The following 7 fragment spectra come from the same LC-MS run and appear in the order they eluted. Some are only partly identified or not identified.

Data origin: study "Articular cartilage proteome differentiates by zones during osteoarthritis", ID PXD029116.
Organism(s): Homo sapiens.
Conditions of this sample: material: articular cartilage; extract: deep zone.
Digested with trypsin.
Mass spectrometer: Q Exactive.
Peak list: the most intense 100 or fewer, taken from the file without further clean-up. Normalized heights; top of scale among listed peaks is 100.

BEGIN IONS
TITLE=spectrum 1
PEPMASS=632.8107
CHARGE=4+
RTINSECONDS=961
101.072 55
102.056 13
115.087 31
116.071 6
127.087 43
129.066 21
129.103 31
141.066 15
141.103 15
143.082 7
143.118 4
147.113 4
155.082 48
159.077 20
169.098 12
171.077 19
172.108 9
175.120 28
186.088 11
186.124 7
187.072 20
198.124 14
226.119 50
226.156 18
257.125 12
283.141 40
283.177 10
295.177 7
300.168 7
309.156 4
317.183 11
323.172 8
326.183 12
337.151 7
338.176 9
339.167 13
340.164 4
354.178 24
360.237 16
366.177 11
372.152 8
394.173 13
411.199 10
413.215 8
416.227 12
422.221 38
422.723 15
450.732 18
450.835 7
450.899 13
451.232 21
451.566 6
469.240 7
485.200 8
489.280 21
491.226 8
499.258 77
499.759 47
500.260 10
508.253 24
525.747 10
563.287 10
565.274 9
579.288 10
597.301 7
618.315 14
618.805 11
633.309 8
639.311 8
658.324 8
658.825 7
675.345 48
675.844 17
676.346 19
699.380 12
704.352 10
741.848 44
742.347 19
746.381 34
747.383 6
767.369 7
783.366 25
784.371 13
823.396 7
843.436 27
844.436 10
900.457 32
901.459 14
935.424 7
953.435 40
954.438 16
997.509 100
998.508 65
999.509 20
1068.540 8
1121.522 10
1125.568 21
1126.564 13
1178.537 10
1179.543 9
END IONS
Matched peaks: 175.120 is y1 +R; 360.237 is y3 +GK; 489.280 is y4 +E; 675.345 is y6 +GE; 338.176 is y6 2+; 746.381 is y7 +A; 843.436 is y8 +P; 422.221 is y8 2+; 900.457 is y9 +G; 450.732 is y9 2+; 997.509 is y10 +P; 499.258 is y10 2+; 1068.540 is y11 +A; 1125.568 is y12 +G; 563.287 is y12 2+; 450.899 is y14 3+ +PQ; 704.352 is y15 2+ +G; 187.072 is b2 +GE; 372.152 is b4 +QG; 597.301 is b6 +PK; 783.366 is b8 +GE; 953.435 is b10 +P[Oxidation]G; 525.747 is b11 2+ +P; 1121.522 is b12 +A; 1178.537 is b13 +G; 172.108 is y3-NH3 2+; 658.324 is y6-NH3; 413.215 is y8-H2O 2+; 618.805 is y13-NH3 2+; 579.288 is b6-H2O; 935.424 is b10-H2O; 159.077 is a2; 127.087 is internal GP-CO; 129.066 is internal AG; 141.103 is internal PA-CO; 143.082 is internal P[Oxidation]G-CO; 155.082 is internal GP; 169.098 is internal PA; 171.077 is internal P[Oxidation]G; 186.088 is internal QG; 186.124 is internal KG; 198.124 is internal PQ-CO; 226.119 is internal PQ; 226.156 is internal PK; 257.125 is internal QGA; 283.141 is internal QGP; 283.177 is internal GPK; 323.172 is internal PAGP; 339.167 is internal P[Oxidation]GPA; 340.164 is internal GPQG; 354.178 is internal AGPQ; 451.232 is internal PAGPQ; 508.253 is internal PAGPQG; 101.072 is Q immonium; 102.056 is E immonium; 422.723 is y8 2+ 13C; 499.759 is y10 2+ 13C; 500.260 is y10 2+ 13C2; 676.346 is y6 13C; 747.383 is y7 13C; 784.371 is b8 13C; 844.436 is y8 13C; 901.459 is y9 13C; 954.438 is b10 13C; 998.508 is y10 13C; 999.509 is y10 13C2; 1126.564 is y12 13C; 1179.543 is b13 13C
Suggested sequence: GEQGPKGEP[Oxidation]GPAGPQGAPGPAGEEGKR (favoured, 75%)

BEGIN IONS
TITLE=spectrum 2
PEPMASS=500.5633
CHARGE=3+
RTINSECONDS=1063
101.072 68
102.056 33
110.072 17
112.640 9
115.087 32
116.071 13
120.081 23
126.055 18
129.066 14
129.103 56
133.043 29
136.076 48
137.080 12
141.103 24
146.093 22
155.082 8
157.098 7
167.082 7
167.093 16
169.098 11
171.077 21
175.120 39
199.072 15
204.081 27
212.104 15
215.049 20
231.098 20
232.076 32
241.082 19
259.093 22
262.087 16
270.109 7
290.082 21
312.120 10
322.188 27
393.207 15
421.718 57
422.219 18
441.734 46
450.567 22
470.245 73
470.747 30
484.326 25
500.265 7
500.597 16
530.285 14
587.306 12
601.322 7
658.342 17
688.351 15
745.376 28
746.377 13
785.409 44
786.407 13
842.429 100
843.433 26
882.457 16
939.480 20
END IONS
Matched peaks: 175.120 is y1 +R; 322.188 is y2 +F; 587.306 is y4 +AH[Carbamidomethyl]; 658.342 is y5 +A; 745.376 is y6 +S; 842.429 is y7 +P; 421.718 is y7 2+; 939.480 is y8 +P; 470.245 is y8 2+; 232.076 is b2 +AC[Carbamidomethyl]; 204.081 is a2; 102.056 is E immonium; 110.072 is H immonium; 120.081 is F immonium; 133.043 is C(cam) immonium; 422.219 is y7 2+ 13C; 470.747 is y8 2+ 13C; 746.377 is y6 13C; 843.433 is y7 13C
Suggested sequence: AC[Carbamidomethyl]EEAPPSAAH[Carbamidomethyl]FR (uncertain, 60%)

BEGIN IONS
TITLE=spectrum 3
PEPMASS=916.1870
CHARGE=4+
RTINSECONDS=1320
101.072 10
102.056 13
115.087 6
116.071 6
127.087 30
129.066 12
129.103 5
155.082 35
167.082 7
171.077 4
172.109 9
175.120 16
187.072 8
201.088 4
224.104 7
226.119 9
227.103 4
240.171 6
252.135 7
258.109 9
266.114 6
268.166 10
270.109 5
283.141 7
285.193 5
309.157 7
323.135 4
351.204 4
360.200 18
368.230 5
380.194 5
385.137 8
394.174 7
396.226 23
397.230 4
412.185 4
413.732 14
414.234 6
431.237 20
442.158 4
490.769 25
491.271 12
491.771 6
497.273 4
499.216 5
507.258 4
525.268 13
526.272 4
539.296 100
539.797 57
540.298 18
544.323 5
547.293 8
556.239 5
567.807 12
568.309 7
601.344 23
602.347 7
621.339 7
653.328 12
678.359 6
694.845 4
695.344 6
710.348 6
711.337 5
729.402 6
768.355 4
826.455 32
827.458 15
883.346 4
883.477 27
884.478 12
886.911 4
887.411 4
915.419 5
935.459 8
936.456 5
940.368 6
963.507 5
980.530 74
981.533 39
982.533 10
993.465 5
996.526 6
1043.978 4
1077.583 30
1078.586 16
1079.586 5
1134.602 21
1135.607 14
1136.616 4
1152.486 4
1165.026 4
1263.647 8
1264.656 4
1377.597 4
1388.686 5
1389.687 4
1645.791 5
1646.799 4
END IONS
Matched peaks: 175.120 is y1 +R; 360.200 is y3 +GQ; 431.237 is y4 +A; 544.323 is y5 +L; 601.344 is y6 +G; 729.402 is y7 +Q; 826.455 is y8 +P; 413.732 is y8 2+; 883.477 is y9 +G; 980.530 is y10 +P; 490.769 is y10 2+; 1077.583 is y11 +P; 539.296 is y11 2+; 1134.602 is y12 +G; 567.807 is y12 2+; 1263.647 is y13 +E; 129.066 is b2 +AG; 258.109 is b3 +E; 412.185 is b5 +PG; 525.268 is b6 +L; 653.328 is b7 +Q; 710.348 is b8 +G; 935.459 is b11 +PAG; 1645.791 is b18; 1043.978 is b23 2+; 963.507 is y10-NH3; 394.174 is b5-H2O; 507.258 is b6-H2O; 101.072 is a2; 497.273 is a6; 127.087 is internal PG-CO; 155.082 is internal PG; 171.077 is internal P[Oxidation]G; 187.072 is internal GE; 201.088 is internal AE; 226.119 is internal PQ; 227.103 is internal EP; 252.135 is internal GPP; 268.166 is internal PGL; 270.109 is internal PGD; 283.141 is internal QGP; 309.157 is internal GPPG; 380.194 is internal PGPQ; 385.137 is internal PGDD; 396.226 is internal PGLQ; 442.158 is internal PGDDG; 499.216 is internal PSGAEG; 102.056 is E immonium; 397.230 is internal PGLQ 13C; 414.234 is y8 2+ 13C; 491.271 is y10 2+ 13C; 491.771 is y10 2+ 13C2; 526.272 is b6 13C; 539.797 is y11 2+ 13C; 540.298 is y11 2+ 13C2; 568.309 is y12 2+ 13C; 602.347 is y6 13C; 827.458 is y8 13C; 884.478 is y9 13C; 936.456 is b11 13C; 981.533 is y10 13C; 982.533 is y10 13C2; 1078.586 is y11 13C; 1079.586 is y11 13C2; 1135.607 is y12 13C; 1136.616 is y12 13C2; 1264.656 is y13 13C; 1646.799 is b18 13C
Suggested sequence: AGEPGLQGPAGPP[Oxidation]GEKGEPGDDGPSGAEGPPGPQGLAGQR (favoured, 65%); AGEPGLQGPAGPPGEKGEP[Oxidation]GDDGPSGAEGPPGPQGLAGQR (outside chance, 5%)
The peaks do not settle the modification site.

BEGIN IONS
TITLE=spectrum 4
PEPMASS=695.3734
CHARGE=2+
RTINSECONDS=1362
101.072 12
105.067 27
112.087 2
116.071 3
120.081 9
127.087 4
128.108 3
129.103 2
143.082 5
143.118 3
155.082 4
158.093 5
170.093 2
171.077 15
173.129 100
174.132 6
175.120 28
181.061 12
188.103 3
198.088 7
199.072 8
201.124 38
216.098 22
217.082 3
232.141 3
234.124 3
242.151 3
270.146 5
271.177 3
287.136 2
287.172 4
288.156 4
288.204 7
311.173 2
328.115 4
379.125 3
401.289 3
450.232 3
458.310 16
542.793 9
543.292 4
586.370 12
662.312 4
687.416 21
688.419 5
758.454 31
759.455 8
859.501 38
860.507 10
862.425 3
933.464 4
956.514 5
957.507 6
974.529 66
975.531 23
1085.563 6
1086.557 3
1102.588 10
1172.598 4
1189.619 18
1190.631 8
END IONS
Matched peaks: 175.120 is y1 +R; 288.204 is y2 +L; 401.289 is y3 +L; 458.310 is y4 +G; 586.370 is y5 +Q; 687.416 is y6 +T; 758.454 is y7 +A; 859.501 is y8 +T; 974.529 is y9 +N[Deamidated]; 1102.588 is y10 +Q; 1189.619 is y11 +S; 201.124 is b2 +SL; 288.156 is b3 +S; 158.093 is y1-NH3; 271.177 is y2-NH3; 956.514 is y9-H2O; 957.507 is y9-NH3; 1085.563 is y10-NH3; 542.793 is y10-H2O 2+; 1172.598 is y11-NH3; 270.146 is b3-H2O; 173.129 is a2; 188.103 is internal SQ-CO; 198.088 is internal SQ-H2O; 199.072 is internal N[Deamidated]T-H2O; 216.098 is internal SQ; 217.082 is internal N[Deamidated]T; 287.136 is internal TQG; 101.072 is Q immonium; 112.087 is R-NH3 immonium; 174.132 is a2 13C; 543.292 is y10-H2O 2+ 13C; 688.419 is y6 13C; 759.455 is y7 13C; 860.507 is y8 13C; 975.531 is y9 13C; 1086.557 is y10-NH3 13C; 1190.631 is y11 13C
Suggested sequence: SLSQN[Deamidated]TATQGLLR (secure, 99%)
PTMs: deamidation on N5 | Explained intensity: 81% | Taxon: Homo sapiens | Residues the ladder does not order: S1-L2

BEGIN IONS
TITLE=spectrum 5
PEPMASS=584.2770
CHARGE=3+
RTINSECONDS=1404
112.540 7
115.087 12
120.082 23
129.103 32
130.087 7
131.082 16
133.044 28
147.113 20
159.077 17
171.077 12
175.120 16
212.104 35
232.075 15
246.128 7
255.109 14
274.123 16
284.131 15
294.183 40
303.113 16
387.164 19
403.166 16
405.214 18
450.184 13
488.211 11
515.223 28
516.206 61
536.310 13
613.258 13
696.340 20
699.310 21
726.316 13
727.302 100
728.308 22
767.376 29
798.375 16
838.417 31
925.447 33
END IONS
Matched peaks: 147.113 is y1 +K; 294.183 is y2 +F; 536.310 is y4 +LE; 696.340 is y5 +C[Carbamidomethyl]; 767.376 is y6 +A; 838.417 is y7 +A; 925.447 is y8 +S; 387.164 is b3 +DRD; 516.206 is b4 +Q[Deamidated]; 613.258 is b5 +P; 727.302 is b6 +N; 129.103 is y1-H2O; 130.087 is y1-NH3; 405.214 is y3-H2O; 255.109 is b2-NH3; 488.211 is a4; 699.310 is a6; 131.082 is internal SA-CO; 159.077 is internal SA; 212.104 is internal PN; 232.075 is internal AC[Carbamidomethyl]; 246.128 is internal C[Carbamidomethyl]L-CO; 274.123 is internal C[Carbamidomethyl]L; 303.113 is internal AAC[Carbamidomethyl]; 403.166 is internal C[Carbamidomethyl]LE; 120.082 is F immonium; 133.044 is C(cam) immonium; 728.308 is b6 13C
Suggested sequence: DRDQ[Deamidated]PNVSAAC[Carbamidomethyl]LEFK (favoured, 80%); DRDQPN[Deamidated]VSAAC[Carbamidomethyl]LEFK (outside chance, 15%)
The peaks do not settle the modification site.
Taxon: Homo sapiens

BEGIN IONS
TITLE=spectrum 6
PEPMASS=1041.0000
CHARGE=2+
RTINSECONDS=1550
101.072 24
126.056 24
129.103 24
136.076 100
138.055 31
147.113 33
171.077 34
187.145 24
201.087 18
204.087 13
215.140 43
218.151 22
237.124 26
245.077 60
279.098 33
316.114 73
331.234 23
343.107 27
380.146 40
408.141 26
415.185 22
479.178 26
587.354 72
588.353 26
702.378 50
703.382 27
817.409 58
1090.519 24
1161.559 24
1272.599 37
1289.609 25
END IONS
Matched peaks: 147.113 is y1 +K; 218.151 is y2 +A; 331.234 is y3 +I; 587.354 is y6 +GAQ; 702.378 is y7 +D; 817.409 is y8 +N[Deamidated]; 1090.519 is y10 +C[Carbamidomethyl]L; 1161.559 is y11 +A; 1289.609 is y12 +Q; 215.140 is b2 +LT; 129.103 is y1-H2O; 1272.599 is y12-NH3; 187.145 is a2; 201.087 is internal EA; 245.077 is internal DE; 279.098 is internal YD; 316.114 is internal DEA; 380.146 is internal TYD; 408.141 is internal YDE; 415.185 is internal DEAV; 479.178 is internal YDEA; 101.072 is Q immonium; 136.076 is Y immonium; 588.353 is y6 13C; 703.382 is y7 13C
Suggested sequence: LTYDEAVQAC[Carbamidomethyl]LN[Deamidated]DGAQIAK (secure, 99%)
PTMs: carbamidomethylation on C10 and deamidation on N12 | Explained intensity: 86% | Taxon: Homo sapiens | Residues the ladder does not order: L1-T2, Y3-V7, C10-L11, G14-Q16

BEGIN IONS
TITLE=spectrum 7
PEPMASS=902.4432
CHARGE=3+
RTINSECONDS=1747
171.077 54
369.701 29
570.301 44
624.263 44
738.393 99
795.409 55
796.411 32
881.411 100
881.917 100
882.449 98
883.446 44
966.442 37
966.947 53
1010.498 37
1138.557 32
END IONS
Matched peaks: 570.301 is y6; 738.393 is y8 +PA; 369.701 is y8 2+; 795.409 is y9 +G; 882.449 is y10 +S; 1010.498 is y12 +GA; 1138.557 is y13 +Q; 881.411 is y20 2+; 966.442 is y22 2+ +P[Oxidation]G; 171.077 is internal P[Oxidation]G; 796.411 is y9 13C; 881.917 is y20 2+ 13C; 883.446 is y10 13C; 966.947 is y22 2+ 13C
Suggested sequence: GFTGLQGLP[Oxidation]GPP[Oxidation]GPSGDQGASGPAGPSGPR (outside chance, 35%)